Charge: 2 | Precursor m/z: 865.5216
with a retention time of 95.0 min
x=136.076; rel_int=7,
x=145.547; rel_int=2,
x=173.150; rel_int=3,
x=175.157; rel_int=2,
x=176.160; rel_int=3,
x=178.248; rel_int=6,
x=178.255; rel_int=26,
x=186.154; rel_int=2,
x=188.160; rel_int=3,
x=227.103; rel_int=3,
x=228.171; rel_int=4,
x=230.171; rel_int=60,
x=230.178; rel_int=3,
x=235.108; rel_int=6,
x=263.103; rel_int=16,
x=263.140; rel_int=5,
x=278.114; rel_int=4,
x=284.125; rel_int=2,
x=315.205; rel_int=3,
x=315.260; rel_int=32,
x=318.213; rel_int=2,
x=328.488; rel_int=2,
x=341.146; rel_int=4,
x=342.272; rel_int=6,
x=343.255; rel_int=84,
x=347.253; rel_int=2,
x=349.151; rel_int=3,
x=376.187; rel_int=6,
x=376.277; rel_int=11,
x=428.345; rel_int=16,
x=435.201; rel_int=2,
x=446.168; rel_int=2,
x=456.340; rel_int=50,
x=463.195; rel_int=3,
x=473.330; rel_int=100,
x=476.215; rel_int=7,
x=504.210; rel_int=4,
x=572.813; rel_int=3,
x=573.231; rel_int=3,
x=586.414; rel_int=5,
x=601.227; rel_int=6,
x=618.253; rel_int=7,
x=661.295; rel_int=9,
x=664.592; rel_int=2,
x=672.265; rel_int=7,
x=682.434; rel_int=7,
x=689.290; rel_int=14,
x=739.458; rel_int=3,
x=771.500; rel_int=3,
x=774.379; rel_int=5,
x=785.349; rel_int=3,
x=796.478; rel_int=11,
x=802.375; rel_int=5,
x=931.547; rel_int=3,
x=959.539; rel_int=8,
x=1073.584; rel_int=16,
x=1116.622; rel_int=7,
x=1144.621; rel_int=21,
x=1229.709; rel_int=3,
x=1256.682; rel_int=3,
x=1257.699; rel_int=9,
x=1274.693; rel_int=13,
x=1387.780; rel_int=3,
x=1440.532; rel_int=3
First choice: (tmt)-LIPEGGYNAIPK(tmt), very strong, 99%
PTMs: a TMT 6/10/11-plex tag on the N-terminus and a TMT 6/10/11-plex tag on K12; Chemical formula: C75[13C]8H134N16[15N]2O21; Precursor mass error: +6.1 ppm; Matched intensity: 74%; Bond coverage: 10 of 11; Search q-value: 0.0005; Protein match: Electron-transferring-flavoprotein dehydrogenase (Dhaf_2774, B8FX79); Protein positions: 280-291; Taxon: Desulfitobacterium hafniense; Neutral mass: 1729.029 Da; Termini: one end was not made by the enzyme
Assignments: 376.277 y1, 473.330 y2, 586.414 y3, 771.500 y5, 1274.693 y10, 1387.780 y11, 343.255 b1, 456.340 b2, 682.434 b4, 739.458 b5, 796.478 b6, 959.539 b7, 1073.584 b8, 1144.621 b9, 1257.699 b10, 1256.682 y10-18, 315.260 a1, 428.345 a2, 931.547 a7, 1116.622 a9, 1229.709 a10, 227.103 int. PE, 278.114 int. YN, 284.125 int. PEG, 341.146 int. PEGG, 349.151 int. YNA, 504.210 int. PEGGY, 618.253 int. PEGGYN, 136.076 imm Y, 230.171 tag ion

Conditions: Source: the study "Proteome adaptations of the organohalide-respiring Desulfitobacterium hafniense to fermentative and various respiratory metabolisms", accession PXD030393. The sample derives from Desulfitobacterium hafniense DCB-2. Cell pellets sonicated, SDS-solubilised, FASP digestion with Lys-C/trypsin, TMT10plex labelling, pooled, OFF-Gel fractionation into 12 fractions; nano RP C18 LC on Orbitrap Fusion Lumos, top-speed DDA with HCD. Sample details: strain: DCB-2; material: cells; extract: OFF-Gel peptide fraction; fraction: 04. The digesting enzyme was trypsin. Run on Orbitrap Fusion Lumos, fragmented with HCD.